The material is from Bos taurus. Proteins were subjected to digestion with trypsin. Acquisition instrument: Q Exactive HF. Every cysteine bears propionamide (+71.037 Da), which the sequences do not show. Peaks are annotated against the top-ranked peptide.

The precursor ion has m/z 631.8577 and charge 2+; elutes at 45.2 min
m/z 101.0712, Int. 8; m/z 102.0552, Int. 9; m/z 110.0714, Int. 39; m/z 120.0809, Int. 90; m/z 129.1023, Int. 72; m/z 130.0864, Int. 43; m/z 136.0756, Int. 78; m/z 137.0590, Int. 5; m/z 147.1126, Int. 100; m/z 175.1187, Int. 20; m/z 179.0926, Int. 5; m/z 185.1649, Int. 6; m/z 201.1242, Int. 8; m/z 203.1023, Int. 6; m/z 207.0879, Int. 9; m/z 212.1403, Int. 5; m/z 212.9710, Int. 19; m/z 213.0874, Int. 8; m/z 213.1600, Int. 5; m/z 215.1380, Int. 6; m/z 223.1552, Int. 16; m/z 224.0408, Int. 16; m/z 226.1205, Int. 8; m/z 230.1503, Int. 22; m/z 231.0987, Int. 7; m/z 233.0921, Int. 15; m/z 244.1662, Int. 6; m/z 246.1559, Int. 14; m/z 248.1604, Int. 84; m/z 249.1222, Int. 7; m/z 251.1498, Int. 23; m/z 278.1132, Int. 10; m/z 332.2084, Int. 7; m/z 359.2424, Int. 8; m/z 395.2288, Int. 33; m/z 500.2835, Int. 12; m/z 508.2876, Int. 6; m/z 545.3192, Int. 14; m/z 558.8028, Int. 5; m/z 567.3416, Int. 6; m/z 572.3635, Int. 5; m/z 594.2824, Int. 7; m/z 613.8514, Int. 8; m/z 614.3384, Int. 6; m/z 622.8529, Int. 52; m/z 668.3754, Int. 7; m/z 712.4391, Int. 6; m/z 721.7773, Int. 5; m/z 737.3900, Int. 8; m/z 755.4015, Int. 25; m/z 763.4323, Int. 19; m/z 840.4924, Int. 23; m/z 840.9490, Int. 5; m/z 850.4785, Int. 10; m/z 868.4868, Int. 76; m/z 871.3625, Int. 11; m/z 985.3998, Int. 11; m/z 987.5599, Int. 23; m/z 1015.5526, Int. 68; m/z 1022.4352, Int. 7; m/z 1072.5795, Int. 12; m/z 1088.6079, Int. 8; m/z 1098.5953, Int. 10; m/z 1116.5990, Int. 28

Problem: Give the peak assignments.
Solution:
y1	147.1126
imm(F)	120.0809
y2	248.1604
b8	868.4868
y1-H2O	129.1023
b9	1015.5526
prec-H2O++	622.8529
y1-NH3	130.0864
y3	395.2288
b10	1116.5990
b7	755.4015
a9	987.5599
a8	840.4924
y2-H2O	230.1503
y7	763.4323
b4	500.2835
b10-H2O	1098.5953
b8-H2O	850.4785
a1	102.0552
b7-H2O	737.3900
a10	1088.6079
b2-H2O	213.0874
int(SI)	201.1242
b6	668.3754
int(FT)	249.1222
b2	231.0987
int(TI)	215.1380
b9++	508.2876
y10++	567.3416
a2	203.1023
b10++	558.8028

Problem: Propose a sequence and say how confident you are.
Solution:
* ETIRPASIFTK [near certain, 99%]

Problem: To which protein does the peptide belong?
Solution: Carnitine O-palmitoyltransferase 2, mitochondrial (CPT2, Q2KJB7), residues 500 to 510.

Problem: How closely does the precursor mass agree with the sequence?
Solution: Calculated m/z 631.8588 implies an error of -1.7 ppm.

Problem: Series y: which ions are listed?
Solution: y1, y2, y3, y7 and y10.